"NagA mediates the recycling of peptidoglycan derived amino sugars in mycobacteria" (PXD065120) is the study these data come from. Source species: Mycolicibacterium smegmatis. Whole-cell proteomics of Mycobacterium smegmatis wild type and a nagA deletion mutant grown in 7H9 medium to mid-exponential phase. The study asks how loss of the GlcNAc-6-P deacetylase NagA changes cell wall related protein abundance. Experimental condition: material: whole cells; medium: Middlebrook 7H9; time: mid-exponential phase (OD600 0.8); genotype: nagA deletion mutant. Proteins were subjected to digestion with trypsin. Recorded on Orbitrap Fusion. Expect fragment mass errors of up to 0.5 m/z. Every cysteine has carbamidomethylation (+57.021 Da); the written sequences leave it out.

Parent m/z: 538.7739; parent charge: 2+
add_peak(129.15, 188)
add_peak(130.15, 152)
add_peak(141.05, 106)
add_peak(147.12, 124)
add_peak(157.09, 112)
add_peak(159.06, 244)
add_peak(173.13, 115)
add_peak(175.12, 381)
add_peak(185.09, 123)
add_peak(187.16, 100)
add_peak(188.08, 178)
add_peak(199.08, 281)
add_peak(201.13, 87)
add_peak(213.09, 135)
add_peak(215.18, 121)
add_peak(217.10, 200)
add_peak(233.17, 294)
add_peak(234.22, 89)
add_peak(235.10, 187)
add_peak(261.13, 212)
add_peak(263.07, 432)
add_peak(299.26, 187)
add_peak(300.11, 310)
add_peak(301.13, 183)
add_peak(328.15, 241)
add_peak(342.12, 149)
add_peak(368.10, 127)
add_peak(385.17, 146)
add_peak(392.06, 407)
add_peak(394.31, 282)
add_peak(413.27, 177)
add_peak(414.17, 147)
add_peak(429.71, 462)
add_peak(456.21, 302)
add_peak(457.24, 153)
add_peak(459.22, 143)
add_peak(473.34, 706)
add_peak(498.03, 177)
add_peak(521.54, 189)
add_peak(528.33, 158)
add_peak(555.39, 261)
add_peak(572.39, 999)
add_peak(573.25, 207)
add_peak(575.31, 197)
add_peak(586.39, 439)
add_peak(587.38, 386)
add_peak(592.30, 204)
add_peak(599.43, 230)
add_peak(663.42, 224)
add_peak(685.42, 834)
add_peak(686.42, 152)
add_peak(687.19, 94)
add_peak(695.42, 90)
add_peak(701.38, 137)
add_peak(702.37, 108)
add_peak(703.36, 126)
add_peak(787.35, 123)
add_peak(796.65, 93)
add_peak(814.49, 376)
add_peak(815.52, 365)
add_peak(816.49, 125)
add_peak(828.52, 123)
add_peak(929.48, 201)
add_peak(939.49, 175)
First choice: M(+15.99)DELVANLR (confident)
Modifications: oxidation on M1
Chemical formula: C44H77N13O16S
Monoisotopic mass: 1075.5332 Da
Mass error: +0.0 ppm
Intensity explained: 37%
Bond coverage: 6 of 8
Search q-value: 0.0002
Organism: Mycolicibacterium smegmatis
Order not fixed by the main ion series: A6-L8
Labelled peaks:
add_peak(129.15, 188) [?]
add_peak(130.15, 152) [?]
add_peak(141.05, 106) [?]
add_peak(147.12, 124) [?]
add_peak(157.09, 112) [y1-18]
add_peak(159.06, 244) [?]
add_peak(173.13, 115) [?]
add_peak(175.12, 381) [y1]
add_peak(185.09, 123) [?]
add_peak(187.16, 100) [?]
add_peak(188.08, 178) [?]
add_peak(199.08, 281) [?]
add_peak(201.13, 87) [?]
add_peak(213.09, 135) [?]
add_peak(215.18, 121) [?]
add_peak(217.10, 200) [?]
add_peak(233.17, 294) [?]
add_peak(234.22, 89) [?]
add_peak(235.10, 187) [a2]
add_peak(261.13, 212) [?]
add_peak(263.07, 432) [b2]
add_peak(299.26, 187) [?]
add_peak(300.11, 310) [?]
add_peak(301.13, 183) [?]
add_peak(328.15, 241) [?]
add_peak(342.12, 149) [?]
add_peak(368.10, 127) [?]
add_peak(385.17, 146) [y3-17]
add_peak(392.06, 407) [b3]
add_peak(394.31, 282) [?]
add_peak(413.27, 177) [?]
add_peak(414.17, 147) [?]
add_peak(429.71, 462) [?]
add_peak(456.21, 302) [y4-17 or y8-18^2]
add_peak(457.24, 153) [?]
add_peak(459.22, 143) [?]
add_peak(473.34, 706) [y4]
add_peak(498.03, 177) [?]
add_peak(521.54, 189) [?]
add_peak(528.33, 158) [?]
add_peak(555.39, 261) [?]
add_peak(572.39, 999) [y5]
add_peak(573.25, 207) [y5+i]
add_peak(575.31, 197) [?]
add_peak(586.39, 439) [?]
add_peak(587.38, 386) [?]
add_peak(592.30, 204) [?]
add_peak(599.43, 230) [?]
add_peak(663.42, 224) [?]
add_peak(685.42, 834) [y6]
add_peak(686.42, 152) [y6+i]
add_peak(687.19, 94) [?]
add_peak(695.42, 90) [?]
add_peak(701.38, 137) [?]
add_peak(702.37, 108) [?]
add_peak(703.36, 126) [?]
add_peak(787.35, 123) [?]
add_peak(796.65, 93) [?]
add_peak(814.49, 376) [y7]
add_peak(815.52, 365) [?]
add_peak(816.49, 125) [?]
add_peak(828.52, 123) [?]
add_peak(929.48, 201) [y8]
add_peak(939.49, 175) [?]